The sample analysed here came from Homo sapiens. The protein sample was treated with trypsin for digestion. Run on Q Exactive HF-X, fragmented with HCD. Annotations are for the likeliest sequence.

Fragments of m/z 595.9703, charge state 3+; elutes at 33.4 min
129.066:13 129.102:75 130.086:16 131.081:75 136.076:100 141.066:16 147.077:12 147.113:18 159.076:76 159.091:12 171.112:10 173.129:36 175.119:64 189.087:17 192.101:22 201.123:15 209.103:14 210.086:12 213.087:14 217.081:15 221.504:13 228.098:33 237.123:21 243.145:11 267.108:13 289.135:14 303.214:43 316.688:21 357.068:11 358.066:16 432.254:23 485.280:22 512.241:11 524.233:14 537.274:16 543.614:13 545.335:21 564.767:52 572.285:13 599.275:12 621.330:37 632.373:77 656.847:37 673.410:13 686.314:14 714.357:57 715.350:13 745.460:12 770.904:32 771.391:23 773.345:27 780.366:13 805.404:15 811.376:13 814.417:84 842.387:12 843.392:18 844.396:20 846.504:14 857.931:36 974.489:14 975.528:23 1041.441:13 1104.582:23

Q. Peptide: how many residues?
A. Its length is 16 residues.

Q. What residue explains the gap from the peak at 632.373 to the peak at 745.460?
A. The gap is 113.087, which matches leucine or isoleucine (L/I), residue mass 113.084.

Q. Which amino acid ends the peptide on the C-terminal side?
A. Arginine, i.e. R.

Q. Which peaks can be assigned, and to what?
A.
175.119  y1
303.214  y2
432.254  y3
545.335  y4
632.373  y5
316.688  y5^2
745.460  y6
846.504  y7
975.528  y8
1104.582  y9
621.330  y10^2
656.847  y11^2
714.357  y12^2
770.904  y13^2
814.417  y14^2
857.931  y15^2
159.076  b2
1041.441  b10
805.404  y14-18^2
141.066  b2-18
228.098  b3-18
131.081  a2
173.129  SL-28 internal
201.123  SL internal
209.103  AH internal
267.108  HE internal

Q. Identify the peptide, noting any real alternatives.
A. ASSLDAHEETISIEKR
Estimated probability: 99%